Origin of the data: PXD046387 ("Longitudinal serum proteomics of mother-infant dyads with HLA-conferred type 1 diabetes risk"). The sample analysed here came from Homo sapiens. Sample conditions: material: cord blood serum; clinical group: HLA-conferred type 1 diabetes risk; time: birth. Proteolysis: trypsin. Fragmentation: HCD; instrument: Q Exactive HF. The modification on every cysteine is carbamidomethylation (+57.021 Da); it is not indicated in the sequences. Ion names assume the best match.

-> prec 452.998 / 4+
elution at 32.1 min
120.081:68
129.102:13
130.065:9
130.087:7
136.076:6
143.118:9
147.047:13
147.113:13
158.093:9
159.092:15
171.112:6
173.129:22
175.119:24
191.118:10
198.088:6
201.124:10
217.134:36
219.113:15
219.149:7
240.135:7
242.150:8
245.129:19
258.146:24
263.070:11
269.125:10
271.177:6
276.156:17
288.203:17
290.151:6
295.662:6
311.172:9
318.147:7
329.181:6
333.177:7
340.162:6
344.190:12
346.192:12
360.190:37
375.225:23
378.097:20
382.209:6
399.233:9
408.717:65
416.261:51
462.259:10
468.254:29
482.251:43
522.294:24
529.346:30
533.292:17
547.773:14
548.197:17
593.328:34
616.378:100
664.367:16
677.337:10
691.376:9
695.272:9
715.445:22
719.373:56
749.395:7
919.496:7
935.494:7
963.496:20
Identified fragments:
120.08,F immonium
158.09,y1-NH3+
159.09,W immonium
173.13,SL-CO internal
175.12,y1+
201.12,SL internal
217.13,PF-CO internal
242.15,LQ internal
245.13,PF internal
258.15,b5-H2O++
271.18,y2-NH3+
288.20,y2+
311.17,SLQ-H2O internal
329.18,SLQ internal
360.19,b6++
399.23,y3-NH3+
408.72,b7++
416.26,y3+
462.26,b4+
482.25,b8++
529.35,y4+
533.29,b5+
547.77,b9++
616.38,y5+
691.38,a6+
715.45,y6+
719.37,b6+
935.49,a8+
963.50,b8+
Proposed sequence: ARPHAWPFMVSLQLR (99%)
Mods: none; Formula: C84H129N25O18S; Calculated monoisotopic mass: 1807.9668 Da; Intensity explained: 65%; Bond coverage: 11 of 14; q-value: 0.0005; Observed mass: 1807.963 Da; Order not fixed by the main ion series: A1-H4
Another precursor seems to contribute: AVM[Oxidation]DDFAAFVEK, charge 3, m/z 453.55; its peaks: y1+ 147.11, b2+ 171.11, y2+ 276.16, b3+ 318.15, y3+ 375.23, y4+ 522.29, y5+ 593.33, y6+ 664.37, b6+ 695.27